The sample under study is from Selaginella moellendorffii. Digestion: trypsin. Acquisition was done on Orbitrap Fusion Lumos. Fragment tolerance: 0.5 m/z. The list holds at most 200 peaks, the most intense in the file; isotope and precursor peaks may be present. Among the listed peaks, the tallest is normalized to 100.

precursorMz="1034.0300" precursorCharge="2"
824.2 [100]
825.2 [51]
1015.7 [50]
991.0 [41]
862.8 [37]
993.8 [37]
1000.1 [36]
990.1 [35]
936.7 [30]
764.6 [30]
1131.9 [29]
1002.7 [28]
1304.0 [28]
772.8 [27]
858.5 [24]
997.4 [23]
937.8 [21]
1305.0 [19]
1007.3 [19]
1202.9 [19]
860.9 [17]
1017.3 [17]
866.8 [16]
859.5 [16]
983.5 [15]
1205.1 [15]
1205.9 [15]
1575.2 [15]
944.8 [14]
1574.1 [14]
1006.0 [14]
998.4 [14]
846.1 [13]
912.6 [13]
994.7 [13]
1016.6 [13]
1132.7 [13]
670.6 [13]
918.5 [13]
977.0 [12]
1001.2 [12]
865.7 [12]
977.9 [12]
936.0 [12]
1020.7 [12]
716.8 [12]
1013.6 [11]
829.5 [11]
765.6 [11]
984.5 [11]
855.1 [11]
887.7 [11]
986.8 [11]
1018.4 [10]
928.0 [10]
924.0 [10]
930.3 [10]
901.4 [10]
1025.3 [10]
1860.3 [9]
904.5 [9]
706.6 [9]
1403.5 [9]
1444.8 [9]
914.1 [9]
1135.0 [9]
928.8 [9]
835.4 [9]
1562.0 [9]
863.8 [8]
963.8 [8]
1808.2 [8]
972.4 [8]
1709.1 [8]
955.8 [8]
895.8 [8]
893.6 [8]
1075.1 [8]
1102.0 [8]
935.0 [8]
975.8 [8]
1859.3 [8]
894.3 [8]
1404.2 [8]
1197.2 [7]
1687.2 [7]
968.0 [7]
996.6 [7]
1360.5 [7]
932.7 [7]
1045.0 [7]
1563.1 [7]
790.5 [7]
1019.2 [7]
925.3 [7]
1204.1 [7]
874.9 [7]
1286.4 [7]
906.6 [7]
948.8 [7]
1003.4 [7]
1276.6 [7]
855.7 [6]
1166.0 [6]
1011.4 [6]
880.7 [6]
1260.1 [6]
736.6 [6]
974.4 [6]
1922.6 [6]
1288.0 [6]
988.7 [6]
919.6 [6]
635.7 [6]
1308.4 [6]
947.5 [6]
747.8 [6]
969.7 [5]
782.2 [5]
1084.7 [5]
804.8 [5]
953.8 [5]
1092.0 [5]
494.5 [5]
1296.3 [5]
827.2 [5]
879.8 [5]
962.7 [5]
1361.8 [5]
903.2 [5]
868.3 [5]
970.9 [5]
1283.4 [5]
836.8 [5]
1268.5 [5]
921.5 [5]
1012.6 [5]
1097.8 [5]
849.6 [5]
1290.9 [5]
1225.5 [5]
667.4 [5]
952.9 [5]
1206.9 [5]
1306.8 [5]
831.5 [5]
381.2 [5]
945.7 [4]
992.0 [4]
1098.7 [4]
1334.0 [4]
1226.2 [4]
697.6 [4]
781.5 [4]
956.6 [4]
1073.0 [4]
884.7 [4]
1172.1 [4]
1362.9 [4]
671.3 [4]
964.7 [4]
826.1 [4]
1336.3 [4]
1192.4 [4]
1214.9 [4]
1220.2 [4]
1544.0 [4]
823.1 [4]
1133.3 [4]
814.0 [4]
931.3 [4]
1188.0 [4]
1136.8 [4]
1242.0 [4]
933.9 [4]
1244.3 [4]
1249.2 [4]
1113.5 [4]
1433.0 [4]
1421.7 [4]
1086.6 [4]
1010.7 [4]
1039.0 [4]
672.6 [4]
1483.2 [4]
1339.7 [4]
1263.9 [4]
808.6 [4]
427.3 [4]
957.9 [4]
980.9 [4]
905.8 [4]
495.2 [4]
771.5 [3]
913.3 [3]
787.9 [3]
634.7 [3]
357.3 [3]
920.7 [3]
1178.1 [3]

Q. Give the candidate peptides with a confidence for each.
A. HAGDLGNVTAGPDGVAEFVIK
Chance of being right: 0.99
Not ruled out: n/a

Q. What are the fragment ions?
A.
y5 635.7
y6 706.6
y8 862.8
y11 1131.9
y12 1202.9
y13 1304.0
y16 1574.1
y17 1687.2
y19 1859.3
y19++ 930.3
b5 494.5
b8 764.6
b9 865.7
b10 936.7
b11 993.8
b15 1361.8
b16 1433.0
b17 1562.0
b18 1709.1
b11-H2O 975.8
b17-H2O 1544.0
a8 736.6
prec-H2O++ 1025.3
b8 13C 765.6
y8 13C 863.8
b10 13C 937.8
b11 13C 994.7
y11 13C 1132.7
y12 13C 1204.1
y13 13C 1305.0
b15 13C 1362.9
b17 13C 1563.1
y16 13C 1575.2
y19 13C 1860.3

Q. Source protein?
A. Superoxide dismutase [Cu-Zn] (SELMODRAFT_271798, D8RT63), residues 79 to 99.